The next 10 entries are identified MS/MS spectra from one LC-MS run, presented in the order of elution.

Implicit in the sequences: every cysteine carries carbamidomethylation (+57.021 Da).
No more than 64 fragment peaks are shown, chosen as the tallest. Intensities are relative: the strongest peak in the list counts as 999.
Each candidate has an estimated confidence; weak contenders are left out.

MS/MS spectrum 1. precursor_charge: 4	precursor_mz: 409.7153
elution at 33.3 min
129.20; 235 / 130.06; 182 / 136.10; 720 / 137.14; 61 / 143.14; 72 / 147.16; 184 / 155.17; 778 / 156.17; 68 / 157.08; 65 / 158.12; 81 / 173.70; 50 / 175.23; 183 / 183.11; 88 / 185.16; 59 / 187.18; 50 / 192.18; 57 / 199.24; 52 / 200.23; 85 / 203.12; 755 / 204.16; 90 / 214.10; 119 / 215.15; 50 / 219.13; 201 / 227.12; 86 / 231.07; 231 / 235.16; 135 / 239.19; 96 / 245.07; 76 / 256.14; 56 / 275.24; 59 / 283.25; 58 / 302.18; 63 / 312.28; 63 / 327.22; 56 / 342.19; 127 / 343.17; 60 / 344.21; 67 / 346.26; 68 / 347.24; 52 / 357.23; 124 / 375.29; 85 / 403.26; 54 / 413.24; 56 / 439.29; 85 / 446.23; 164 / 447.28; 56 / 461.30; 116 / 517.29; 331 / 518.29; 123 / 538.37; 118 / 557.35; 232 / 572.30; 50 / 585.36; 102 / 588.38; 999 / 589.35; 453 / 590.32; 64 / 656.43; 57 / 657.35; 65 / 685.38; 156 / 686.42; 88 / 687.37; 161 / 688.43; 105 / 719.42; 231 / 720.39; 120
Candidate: FVRPGQYTPEDAKK
ID confidence: confident, 99%
Alternative assignments: none in contention
Mass error: -5.8 ppm
Peak annotations: b10^2+ = 588.38; Y immonium = 136.10; b5 = 557.35; a2 = 219.13; y1 = 147.16; y6 = 687.37; b6 = 685.38; y4 = 461.30; b6 13C = 686.42; a3 = 375.29; y3 = 346.26; y6^2+ = 344.21; y2 = 275.24; b3 = 403.26; y3^2+ = 173.70; y5-H2O = 572.30

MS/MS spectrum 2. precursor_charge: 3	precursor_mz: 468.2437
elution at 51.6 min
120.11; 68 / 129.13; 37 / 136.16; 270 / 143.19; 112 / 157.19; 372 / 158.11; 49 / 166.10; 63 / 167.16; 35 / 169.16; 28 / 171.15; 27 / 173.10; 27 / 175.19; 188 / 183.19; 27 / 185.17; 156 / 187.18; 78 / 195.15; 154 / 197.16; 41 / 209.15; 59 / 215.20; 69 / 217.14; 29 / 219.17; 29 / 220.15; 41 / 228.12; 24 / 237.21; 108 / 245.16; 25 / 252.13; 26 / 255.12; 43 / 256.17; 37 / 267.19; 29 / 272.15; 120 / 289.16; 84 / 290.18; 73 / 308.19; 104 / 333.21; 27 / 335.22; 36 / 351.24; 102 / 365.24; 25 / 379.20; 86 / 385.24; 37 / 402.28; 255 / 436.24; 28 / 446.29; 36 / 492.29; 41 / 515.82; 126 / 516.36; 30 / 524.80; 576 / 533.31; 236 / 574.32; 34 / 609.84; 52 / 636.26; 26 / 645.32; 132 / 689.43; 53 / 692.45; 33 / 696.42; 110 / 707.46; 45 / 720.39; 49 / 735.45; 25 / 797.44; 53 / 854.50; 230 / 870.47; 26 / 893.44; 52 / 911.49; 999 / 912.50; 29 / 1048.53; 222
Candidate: LAAVHGGTYMLNR
ID confidence: confident, 99%
Alternative assignments: none in contention
Mass error: -6.7 ppm
Peak annotations: y8 = 911.49; y9^2+ = 524.80; a2 or y1-H2O = 157.19; Y immonium = 136.16; y3 = 402.28; y4 = 533.31; y7 = 854.50; y9 = 1048.53; y1 = 175.19; b2 = 185.17; y12^2+ = 645.32; y9-H2O^2+ = 515.82; y2-NH3 = 272.15; y5 = 696.42; y2 = 289.16; b8-H2O = 689.43; y6 = 797.44; y8-H2O = 893.44; y11^2+ = 609.84; b8 = 707.46; b5 = 492.29; y3-NH3 = 385.24; y10^2+ = 574.32; y8 13C = 912.50; b9 = 870.47; a3 = 228.12

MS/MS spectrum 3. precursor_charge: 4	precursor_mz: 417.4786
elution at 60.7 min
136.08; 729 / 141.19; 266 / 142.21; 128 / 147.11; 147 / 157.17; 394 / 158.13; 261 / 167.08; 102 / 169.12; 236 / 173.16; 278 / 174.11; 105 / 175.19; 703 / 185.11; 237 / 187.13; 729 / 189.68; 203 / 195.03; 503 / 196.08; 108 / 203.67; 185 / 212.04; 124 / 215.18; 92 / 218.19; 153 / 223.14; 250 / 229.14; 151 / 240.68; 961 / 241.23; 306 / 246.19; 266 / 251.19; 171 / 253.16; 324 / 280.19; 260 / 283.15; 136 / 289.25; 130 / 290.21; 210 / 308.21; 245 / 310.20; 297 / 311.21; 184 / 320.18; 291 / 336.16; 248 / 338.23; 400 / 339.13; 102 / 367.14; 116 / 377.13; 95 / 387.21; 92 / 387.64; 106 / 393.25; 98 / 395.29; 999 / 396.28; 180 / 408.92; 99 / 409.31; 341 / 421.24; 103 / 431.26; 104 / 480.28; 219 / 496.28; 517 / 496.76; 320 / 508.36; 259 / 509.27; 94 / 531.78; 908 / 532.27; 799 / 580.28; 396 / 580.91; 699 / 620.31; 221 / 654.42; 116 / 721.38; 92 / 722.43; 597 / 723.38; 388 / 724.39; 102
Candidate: SLHGIPALRPSEYAR
ID confidence: confident, 99%
Alternative assignments: none in contention
Mass error: -5.9 ppm
Peak annotations: b4 or b8^2+ = 395.29; y9^2+ = 531.78; Y immonium = 136.08; y1 = 175.19; y6 = 722.43; y8^2+ = 496.28; b3 = 338.23; y10^2+ = 580.28; y1-H2O = 157.17; y3 = 409.31; a3 = 310.20; a2 = 173.16; y2 = 246.19; b5 = 508.36; b5 13C = 509.27

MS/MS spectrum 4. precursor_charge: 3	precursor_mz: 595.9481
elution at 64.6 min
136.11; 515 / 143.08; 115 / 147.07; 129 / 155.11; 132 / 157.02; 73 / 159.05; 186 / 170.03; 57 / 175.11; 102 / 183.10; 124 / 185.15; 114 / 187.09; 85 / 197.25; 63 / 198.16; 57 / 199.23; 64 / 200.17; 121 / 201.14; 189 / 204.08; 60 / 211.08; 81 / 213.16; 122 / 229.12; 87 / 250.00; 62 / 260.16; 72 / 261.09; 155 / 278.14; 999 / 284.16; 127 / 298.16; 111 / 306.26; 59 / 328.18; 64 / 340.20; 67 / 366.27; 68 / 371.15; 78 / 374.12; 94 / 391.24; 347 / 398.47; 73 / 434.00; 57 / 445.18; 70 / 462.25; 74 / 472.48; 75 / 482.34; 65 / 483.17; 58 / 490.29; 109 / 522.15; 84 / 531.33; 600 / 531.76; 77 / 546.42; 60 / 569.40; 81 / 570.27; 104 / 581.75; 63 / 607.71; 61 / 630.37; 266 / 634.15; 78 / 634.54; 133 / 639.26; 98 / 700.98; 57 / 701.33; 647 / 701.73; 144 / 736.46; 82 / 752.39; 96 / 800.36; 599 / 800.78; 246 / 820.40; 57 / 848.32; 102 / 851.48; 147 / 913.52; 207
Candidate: QADAWNHDTIDTASLK
ID confidence: probable, 90%
Alternative assignments: none in contention
Mass error: -5.9 ppm
Peak annotations: y12^2+ = 701.33; W immonium = 159.05; y6 or b11^2+ = 634.54; y1 = 147.07; b2-NH3 = 183.10; b2 = 200.17; b3-NH3 = 298.16; y13^2+ = 736.46; y9^2+ = 482.34

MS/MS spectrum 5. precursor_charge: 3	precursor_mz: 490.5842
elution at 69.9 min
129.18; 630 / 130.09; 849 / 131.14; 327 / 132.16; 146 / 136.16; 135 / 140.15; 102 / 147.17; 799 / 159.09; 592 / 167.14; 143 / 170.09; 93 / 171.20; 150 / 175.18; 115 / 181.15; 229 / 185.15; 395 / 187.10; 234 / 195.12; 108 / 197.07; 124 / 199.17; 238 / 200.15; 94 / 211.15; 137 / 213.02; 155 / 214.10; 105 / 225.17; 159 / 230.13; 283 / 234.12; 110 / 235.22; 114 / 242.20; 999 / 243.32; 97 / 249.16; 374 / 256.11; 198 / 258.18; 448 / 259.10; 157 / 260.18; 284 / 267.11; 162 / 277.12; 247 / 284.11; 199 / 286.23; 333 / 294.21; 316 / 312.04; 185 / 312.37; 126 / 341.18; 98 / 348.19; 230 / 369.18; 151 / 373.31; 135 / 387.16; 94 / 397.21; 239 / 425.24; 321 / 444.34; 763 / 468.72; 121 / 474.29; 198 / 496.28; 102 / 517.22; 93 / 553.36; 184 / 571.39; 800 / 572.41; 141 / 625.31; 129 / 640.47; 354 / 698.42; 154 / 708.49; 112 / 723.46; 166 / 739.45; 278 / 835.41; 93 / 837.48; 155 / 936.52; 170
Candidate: M[Oxidation]EAWVEHPTLLK
ID confidence: confident, 99%
Alternative assignments: none in contention
Mass error: -5.2 ppm
Peak annotations: y2-H2O = 242.20; y5 = 571.39; y1 = 147.17; y1-H2O = 129.18; W immonium = 159.09; a2 = 249.16; y5^2+ = 286.23; y2 = 260.18; b2 = 277.12; b3 = 348.19; y4 = 474.29; y8 = 936.52; y7 = 837.48; y5 13C = 572.41; y3 = 373.31; y8^2+ = 468.72; y6 = 708.49

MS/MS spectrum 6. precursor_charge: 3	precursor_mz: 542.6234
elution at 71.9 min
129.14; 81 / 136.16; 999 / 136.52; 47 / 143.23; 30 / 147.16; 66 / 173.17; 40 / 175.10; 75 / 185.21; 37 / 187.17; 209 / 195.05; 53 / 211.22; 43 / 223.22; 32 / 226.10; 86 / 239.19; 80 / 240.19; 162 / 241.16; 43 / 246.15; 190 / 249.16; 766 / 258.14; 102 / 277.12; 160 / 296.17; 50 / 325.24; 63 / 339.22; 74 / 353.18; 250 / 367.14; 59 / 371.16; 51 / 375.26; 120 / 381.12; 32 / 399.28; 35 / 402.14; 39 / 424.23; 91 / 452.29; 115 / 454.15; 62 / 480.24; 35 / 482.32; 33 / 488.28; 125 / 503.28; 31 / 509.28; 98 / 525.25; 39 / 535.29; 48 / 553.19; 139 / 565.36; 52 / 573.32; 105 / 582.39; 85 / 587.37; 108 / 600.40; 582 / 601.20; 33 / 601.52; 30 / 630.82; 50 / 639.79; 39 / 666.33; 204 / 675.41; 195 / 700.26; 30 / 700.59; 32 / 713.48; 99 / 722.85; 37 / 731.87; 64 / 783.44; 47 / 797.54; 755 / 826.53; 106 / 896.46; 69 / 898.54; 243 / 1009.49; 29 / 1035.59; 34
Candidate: YLADAGHTPLVLEAR
ID confidence: confident, 99%
Alternative assignments: none in contention
Mass error: -5.5 ppm
Peak annotations: Y immonium = 136.16; a2 = 249.16; y7 = 797.54; y8 = 898.54; y13-H2O^2+ = 666.33; y13^2+ = 675.41; y2 = 246.15; b2 = 277.12; y4 = 488.28; y3 = 375.26; y5 = 587.37; b6-H2O or y11-H2O^2+ = 573.32; y9-H2O^2+ = 509.28; y11^2+ = 582.39; y1 = 175.10; y14^2+ = 731.87; y12^2+ = 639.79; y7^2+ = 399.28; y9 = 1035.59

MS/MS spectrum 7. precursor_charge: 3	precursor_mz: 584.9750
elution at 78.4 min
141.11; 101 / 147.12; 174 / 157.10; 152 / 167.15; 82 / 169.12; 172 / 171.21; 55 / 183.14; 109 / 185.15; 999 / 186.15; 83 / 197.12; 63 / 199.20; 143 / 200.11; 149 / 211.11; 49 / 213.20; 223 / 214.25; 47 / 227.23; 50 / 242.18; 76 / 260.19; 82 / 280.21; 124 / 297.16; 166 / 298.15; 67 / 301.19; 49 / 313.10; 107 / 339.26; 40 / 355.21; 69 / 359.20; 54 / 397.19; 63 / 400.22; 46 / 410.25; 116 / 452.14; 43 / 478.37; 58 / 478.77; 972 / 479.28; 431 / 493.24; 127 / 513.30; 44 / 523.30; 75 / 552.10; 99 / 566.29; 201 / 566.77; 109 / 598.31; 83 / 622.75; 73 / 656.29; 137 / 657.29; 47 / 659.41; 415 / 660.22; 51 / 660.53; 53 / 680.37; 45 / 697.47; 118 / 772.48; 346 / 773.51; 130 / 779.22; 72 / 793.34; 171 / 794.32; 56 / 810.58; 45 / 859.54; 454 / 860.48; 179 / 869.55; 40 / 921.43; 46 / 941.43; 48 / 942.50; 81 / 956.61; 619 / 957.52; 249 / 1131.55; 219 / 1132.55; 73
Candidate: VPAQLLPLQHYACSR
ID confidence: probable, 90%
Alternative assignments: none in contention
Mass error: -6.2 ppm
Peak annotations: y9 = 1131.55; y9^2+ = 566.29; a2 = 169.12; y6 = 793.34; y1-H2O = 157.10; y5 = 656.29; y4 = 493.24; y14^3+ = 552.10; b9-H2O = 942.50; y9 13C = 1132.55; y13^2+ = 779.22; b2 = 197.12; y6^2+ = 397.19; y6 13C = 794.32; y5 13C = 657.29; y7 = 921.43

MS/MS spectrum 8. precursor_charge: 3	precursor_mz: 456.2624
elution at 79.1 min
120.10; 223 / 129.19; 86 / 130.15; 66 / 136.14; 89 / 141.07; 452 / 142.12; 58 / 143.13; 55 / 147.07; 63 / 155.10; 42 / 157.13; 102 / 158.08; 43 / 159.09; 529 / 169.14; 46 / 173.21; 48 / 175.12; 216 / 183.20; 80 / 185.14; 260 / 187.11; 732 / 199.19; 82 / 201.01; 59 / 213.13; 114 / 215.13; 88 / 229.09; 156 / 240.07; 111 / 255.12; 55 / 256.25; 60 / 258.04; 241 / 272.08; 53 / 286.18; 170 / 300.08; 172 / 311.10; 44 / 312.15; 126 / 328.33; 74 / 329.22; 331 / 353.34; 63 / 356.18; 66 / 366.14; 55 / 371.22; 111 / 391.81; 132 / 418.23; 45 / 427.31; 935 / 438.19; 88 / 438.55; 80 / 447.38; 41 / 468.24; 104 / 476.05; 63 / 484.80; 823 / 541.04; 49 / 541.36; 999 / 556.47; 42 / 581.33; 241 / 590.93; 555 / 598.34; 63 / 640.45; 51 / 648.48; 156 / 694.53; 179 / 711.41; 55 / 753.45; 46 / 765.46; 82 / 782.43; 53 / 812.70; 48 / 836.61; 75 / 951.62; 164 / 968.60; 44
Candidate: ADVLDAALLRPGR
ID confidence: confident, 99%
Alternative assignments: none in contention
Mass error: -5.5 ppm
Peak annotations: y10^2+ = 541.36; y8^2+ = 427.31; y9^2+ = 484.80; b2 = 187.11; y11^2+ = 590.93; a2 = 159.09; y3 = 329.22; y5-NH3 = 581.33; y1 = 175.12; b3 = 286.18; y12^2+ = 648.48; y7^2+ = 391.81; y3-NH3 = 312.15; a4 = 371.22; y4-NH3 = 468.24; y1-H2O = 157.13; y2-NH3 = 215.13; y7-NH3 = 765.46; y6^2+ = 356.18; y5 = 598.34; y6 = 711.41; y7 = 782.43; b2-H2O = 169.14; y9 = 968.60

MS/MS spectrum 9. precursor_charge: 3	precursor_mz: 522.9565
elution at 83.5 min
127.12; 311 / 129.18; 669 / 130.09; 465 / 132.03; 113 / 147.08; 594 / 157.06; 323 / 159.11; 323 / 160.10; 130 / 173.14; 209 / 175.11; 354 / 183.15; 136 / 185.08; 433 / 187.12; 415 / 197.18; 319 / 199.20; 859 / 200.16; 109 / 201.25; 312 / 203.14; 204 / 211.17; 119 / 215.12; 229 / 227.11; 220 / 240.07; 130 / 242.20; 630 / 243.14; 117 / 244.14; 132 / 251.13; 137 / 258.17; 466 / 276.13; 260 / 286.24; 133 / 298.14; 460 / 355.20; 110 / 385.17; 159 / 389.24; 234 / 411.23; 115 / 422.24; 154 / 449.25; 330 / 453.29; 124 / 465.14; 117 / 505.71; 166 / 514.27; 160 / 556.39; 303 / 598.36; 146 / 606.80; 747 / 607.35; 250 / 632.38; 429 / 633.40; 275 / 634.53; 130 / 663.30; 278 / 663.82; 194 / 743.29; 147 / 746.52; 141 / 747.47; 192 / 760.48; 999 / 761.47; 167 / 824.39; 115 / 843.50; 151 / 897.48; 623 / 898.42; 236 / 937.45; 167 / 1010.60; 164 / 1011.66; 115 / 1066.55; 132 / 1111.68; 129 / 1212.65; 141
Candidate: GALITTLHQGWLEK
ID confidence: confident, 99%
Alternative assignments: none in contention
Mass error: -5.7 ppm
Peak annotations: y6 = 760.48; y10^2+ = 606.80; b2 or y1-H2O = 129.18; b3 = 242.20; y7 = 897.48; y1 = 147.08; y5 = 632.38; y7^2+ = 449.25; W immonium = 159.11; y9^2+ = 556.39; y11^2+ = 663.30; y2 = 276.13; y7 13C = 898.42; y3 = 389.24; y6 13C = 761.47; y8^2+ = 505.71; y8 = 1010.60; y10 = 1212.65; y13-H2O^2+ = 746.52; y9 = 1111.68; y8 13C = 1011.66; b4 = 355.20

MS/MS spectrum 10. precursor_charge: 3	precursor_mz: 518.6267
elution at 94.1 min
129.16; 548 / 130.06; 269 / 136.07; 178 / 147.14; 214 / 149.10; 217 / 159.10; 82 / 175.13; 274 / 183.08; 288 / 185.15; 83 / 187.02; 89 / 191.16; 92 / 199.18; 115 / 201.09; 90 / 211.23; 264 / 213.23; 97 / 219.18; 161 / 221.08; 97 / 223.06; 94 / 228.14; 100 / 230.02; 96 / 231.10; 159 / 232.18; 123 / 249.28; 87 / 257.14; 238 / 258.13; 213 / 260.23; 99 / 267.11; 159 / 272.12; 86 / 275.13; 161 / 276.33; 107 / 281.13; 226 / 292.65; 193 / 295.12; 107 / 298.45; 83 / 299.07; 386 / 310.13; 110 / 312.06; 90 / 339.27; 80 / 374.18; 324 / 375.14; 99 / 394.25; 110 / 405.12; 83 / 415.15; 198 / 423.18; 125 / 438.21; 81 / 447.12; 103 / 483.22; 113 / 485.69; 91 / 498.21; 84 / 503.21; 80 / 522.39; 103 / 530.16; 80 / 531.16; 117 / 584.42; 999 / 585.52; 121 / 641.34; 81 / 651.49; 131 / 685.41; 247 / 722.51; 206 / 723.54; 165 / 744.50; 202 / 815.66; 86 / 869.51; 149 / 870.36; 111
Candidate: KFFVEAFTPLVQK
ID confidence: confident, 99%
Alternative assignments: none in contention
Mass error: -4.6 ppm
Peak annotations: y5 = 584.42; y1-H2O = 129.16; y3 = 374.18; y6 = 685.41; y2-H2O = 257.14; y1 = 147.14; b6 = 722.51; y2 = 275.13; b7 = 869.51; b3 = 423.18; y5 13C = 585.52; b4 = 522.39; y3 13C = 375.14; b8^2+ = 485.69

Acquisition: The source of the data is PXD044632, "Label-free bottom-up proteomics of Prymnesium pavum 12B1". The specimen is from Prymnesium parvum. The sample: strain: 12B1; material: lyophilized cell pellet; extract: tryptic peptides (urea/SDS lysate). Enzyme: trypsin. Which instrument and fragmentation? Orbitrap Fusion and HCD. MS2 resolution: low (0.5 m/z tolerance).